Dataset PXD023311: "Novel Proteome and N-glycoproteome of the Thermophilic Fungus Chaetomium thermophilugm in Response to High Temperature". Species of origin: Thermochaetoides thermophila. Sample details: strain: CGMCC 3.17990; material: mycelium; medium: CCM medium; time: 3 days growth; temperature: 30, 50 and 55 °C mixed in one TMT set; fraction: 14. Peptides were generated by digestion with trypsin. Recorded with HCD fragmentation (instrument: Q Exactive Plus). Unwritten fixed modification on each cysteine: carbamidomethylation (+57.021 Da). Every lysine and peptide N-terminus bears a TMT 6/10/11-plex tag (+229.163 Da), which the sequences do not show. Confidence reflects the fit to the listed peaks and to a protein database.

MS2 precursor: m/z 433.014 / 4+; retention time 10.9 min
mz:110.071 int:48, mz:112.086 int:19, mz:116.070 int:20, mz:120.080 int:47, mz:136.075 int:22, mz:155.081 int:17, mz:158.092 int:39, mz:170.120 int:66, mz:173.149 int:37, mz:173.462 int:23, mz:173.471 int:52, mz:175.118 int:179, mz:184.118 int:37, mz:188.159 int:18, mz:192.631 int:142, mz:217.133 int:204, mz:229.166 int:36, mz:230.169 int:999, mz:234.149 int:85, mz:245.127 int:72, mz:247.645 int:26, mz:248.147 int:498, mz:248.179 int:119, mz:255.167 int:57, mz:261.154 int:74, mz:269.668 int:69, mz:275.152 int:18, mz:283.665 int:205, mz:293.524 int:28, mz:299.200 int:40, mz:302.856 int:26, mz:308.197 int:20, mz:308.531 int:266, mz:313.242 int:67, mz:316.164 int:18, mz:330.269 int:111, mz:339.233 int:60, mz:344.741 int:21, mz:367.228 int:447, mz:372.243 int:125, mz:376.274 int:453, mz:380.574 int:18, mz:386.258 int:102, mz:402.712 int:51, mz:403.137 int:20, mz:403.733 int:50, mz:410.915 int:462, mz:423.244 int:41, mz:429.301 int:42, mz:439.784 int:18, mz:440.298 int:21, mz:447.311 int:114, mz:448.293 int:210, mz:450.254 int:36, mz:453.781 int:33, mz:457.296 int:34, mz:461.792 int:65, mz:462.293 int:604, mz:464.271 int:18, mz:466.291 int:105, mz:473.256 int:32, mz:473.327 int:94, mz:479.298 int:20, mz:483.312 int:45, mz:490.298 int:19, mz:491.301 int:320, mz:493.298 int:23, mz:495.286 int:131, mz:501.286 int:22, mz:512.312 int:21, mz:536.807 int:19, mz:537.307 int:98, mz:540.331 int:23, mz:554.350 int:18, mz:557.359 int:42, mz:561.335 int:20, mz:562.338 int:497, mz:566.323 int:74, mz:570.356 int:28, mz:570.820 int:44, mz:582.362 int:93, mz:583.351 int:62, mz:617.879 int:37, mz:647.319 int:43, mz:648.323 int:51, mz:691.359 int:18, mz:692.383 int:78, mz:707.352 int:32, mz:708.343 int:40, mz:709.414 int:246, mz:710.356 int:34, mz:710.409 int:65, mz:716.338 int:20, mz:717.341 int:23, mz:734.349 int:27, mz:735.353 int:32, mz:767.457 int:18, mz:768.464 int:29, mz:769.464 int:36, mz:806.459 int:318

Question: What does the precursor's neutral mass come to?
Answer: With 1.00728 as the proton mass, (m/z − 1.00728) × 4 = 1728.027 Da.

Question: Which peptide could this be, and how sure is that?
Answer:
1. HQAKPFADK (0.99)

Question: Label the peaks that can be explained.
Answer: 110.07 = Imm-H, 120.08 = Imm-F, 184.12 = b1^2+, 217.13 = int(PF-28), 230.17 = whole tag, 245.13 = int(PF), 248.15 = b2^2+, 275.15 = b3-17^2+, 283.67 = b3^2+, 308.53 = b4^3+, 316.16 = int(PFA), 339.23 = a1, 367.23 = b1, 376.27 = y1, 403.73 = y5^2+, 429.30 = int(AK), 453.78 = b4-17^2+, 462.29 = b4^2+, 491.30 = y2, 495.29 = b2, 557.36 = int(QAK), 562.34 = y3, 566.32 = b3, 582.36 = y6^2+, 617.88 = y7^2+, 692.38 = y4-17, 806.46 = y5

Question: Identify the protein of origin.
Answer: Alpha-1,4 glucan phosphorylase (CTHT_0039120, G0S3W5, Chaetomium thermophilum), residues 67 to 75.

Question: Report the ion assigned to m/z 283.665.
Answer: Identity of m/z 283.665: b3^2+ - the first 3 residues (HQA), charge 2+.

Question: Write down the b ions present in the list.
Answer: b1, b2, b3 and b4.

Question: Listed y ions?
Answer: y1, y2, y3, y5, y6 and y7.